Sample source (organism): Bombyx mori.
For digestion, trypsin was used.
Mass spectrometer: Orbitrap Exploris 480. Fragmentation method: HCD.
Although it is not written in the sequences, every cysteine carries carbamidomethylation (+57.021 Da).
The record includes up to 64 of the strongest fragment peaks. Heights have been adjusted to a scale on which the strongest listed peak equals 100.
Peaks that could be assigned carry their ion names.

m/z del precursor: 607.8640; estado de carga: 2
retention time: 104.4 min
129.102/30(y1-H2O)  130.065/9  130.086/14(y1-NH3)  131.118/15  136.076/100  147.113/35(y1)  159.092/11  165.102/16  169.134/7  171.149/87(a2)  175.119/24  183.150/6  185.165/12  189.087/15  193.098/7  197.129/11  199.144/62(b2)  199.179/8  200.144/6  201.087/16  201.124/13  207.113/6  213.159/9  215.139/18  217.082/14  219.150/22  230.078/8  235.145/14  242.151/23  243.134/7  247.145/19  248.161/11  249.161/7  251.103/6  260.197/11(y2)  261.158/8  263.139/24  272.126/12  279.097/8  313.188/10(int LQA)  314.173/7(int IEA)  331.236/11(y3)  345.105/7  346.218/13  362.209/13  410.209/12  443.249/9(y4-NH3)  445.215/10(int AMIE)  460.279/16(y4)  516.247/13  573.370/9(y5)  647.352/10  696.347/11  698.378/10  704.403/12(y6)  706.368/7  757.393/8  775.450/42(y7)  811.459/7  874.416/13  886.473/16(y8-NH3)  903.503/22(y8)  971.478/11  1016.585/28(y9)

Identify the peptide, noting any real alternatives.
* VVLQAMIEAIK (confident, 99%)

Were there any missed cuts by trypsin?
None present.

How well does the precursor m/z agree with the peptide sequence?
Using the theoretical m/z of 607.8625, one obtains an error of +2.5 ppm.

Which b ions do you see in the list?
b2.